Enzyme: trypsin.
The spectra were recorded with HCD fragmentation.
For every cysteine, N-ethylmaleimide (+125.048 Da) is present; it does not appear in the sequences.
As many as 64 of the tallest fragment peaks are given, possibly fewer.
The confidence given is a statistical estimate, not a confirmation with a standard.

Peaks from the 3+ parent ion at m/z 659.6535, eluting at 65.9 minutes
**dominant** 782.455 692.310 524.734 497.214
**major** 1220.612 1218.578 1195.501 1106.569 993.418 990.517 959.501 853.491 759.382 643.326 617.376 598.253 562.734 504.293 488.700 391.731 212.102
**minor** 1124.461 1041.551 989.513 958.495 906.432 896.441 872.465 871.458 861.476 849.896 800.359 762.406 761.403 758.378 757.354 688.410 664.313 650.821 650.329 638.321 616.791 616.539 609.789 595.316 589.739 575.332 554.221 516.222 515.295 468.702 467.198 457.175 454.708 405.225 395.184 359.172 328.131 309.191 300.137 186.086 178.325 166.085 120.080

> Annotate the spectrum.
120.080  immonium F
166.085  y1+
186.086  b2+
300.137  MAP internal
391.731  y7++
395.184  b9++
405.225  PVAH internal
467.198  b5+
468.702  b10++
488.700  b11-NH3++
497.214  b11++
504.293  PVAHV internal
515.295  y4+
554.221  b12-NH3++
562.734  b12++
589.739  b13-NH3++
598.253  b13++
617.376  PVAHVL internal
638.321  precursor-CH4SO+++
643.326  y12++
664.313  a8+
692.310  b8+
782.455  y7+
800.359  b17++
849.896  b18++
853.491  y8+
896.441  y18++
906.432  b19++
993.418  b11+
1041.551  y10+
1124.461  b12+
1195.501  b13+

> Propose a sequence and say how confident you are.
ANSGHPGAPM[Oxidation]GMAPVAHVLF
Confidence in the match: near certain

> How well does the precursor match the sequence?
The calculated value is m/z 659.6538, and the resulting error is -0.5 ppm.